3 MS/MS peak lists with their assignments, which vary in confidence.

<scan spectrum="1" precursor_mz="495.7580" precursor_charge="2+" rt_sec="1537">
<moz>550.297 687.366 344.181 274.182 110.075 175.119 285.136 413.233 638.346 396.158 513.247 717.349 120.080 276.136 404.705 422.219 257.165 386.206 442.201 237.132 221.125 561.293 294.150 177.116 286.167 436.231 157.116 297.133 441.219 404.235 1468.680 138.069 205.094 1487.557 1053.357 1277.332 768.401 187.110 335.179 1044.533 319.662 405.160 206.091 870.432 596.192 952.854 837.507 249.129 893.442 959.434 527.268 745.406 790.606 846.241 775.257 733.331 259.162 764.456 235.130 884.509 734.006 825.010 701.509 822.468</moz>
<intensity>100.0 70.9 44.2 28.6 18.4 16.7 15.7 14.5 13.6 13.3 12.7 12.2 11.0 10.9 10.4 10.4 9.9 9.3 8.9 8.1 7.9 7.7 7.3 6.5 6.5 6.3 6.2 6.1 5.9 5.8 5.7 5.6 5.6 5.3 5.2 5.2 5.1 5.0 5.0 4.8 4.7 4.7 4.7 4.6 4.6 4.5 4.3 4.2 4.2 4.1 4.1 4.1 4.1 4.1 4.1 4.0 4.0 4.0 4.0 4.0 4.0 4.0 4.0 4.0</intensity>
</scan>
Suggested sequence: FGVHFEVR (fairly confident, 90%)
Calculated mass: 989.5083 Da
Error: -6.9 ppm
Order not fixed by the main ion series: F1-G2, F5-E6
Annotation:
120.080 → immonium F
175.119 → y1+
205.094 → b2+
237.132 → int(VH)
257.165 → y2-NH3+
274.182 → y2+
335.179 → y5-H2O++
344.181 → y5++
386.206 → y3-NH3+
441.219 → b4+
513.247 → int(VHFE)
550.297 → y4+
687.366 → y5+
717.349 → b6+
768.401 → y6-H2O+

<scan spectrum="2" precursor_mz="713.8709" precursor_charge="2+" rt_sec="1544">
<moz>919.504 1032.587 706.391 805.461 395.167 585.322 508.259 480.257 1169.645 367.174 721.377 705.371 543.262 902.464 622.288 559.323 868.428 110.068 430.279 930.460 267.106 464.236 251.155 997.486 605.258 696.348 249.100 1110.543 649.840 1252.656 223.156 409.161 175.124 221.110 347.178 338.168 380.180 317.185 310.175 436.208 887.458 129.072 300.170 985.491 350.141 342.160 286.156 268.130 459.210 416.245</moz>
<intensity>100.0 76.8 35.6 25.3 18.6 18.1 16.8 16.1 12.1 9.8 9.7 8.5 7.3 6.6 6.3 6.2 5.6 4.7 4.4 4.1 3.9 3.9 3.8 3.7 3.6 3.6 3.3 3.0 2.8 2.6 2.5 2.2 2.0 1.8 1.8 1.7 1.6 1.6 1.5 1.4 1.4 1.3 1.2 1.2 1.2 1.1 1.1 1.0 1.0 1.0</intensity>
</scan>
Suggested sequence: unknown

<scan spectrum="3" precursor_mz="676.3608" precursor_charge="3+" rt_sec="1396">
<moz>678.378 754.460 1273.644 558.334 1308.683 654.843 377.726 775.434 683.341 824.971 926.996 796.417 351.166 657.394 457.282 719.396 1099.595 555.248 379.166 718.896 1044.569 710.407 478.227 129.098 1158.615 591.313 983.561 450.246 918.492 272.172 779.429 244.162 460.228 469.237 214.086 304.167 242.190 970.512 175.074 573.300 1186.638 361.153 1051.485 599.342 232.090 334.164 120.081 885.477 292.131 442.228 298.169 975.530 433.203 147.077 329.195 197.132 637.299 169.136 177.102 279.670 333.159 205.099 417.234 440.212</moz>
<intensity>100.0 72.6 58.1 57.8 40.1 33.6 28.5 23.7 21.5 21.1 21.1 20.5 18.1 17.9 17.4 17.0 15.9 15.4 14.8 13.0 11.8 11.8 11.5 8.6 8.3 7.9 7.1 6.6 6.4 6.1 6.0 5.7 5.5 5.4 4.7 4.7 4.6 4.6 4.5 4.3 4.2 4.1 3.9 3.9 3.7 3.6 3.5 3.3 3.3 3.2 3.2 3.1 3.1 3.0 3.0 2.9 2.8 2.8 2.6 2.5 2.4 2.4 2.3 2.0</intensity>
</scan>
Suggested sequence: SSGFVIKPLDNDPVTGKPR (confident, 99%)
Calculated mass: 2026.0847 Da
Error: -11.9 ppm
Order not fixed by the main ion series: P8-D10, G16-K17
Annotation:
120.081 → immonium F
147.077 → a2+
175.074 → b2+
177.102 → int(GF-CO)
205.099 → int(GF)
214.086 → b3-H2O+
232.090 → b3+
272.172 → y2+
279.670 → y5++
292.131 → int(SGF)
304.167 → int(GFV)
351.166 → a4+
361.153 → b4-H2O+
377.726 → y7++
379.166 → b4+
440.212 → int(PLDN)
457.282 → y4+
460.228 → b5-H2O+
478.227 → b5+
558.334 → y5+
573.300 → b6-H2O+
591.313 → b6+
599.342 → y16+++
654.843 → y12++
657.394 → y6+
718.896 → y13++
719.396 → b7+
754.460 → y7+
775.434 → y14++
824.971 → y15++
918.492 → b18-NH3++
926.996 → b18++
1044.569 → b10+
1158.615 → b11+
1273.644 → b12+
1308.683 → y12+

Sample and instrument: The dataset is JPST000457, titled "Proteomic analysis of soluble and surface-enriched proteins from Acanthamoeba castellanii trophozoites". Trophozoite soluble and surface-enriched protein fractions separated by SDS-PAGE; excised bands in-gel digested; peptides analysed by nanoESI LC-MS/MS. Digestion: trypsin.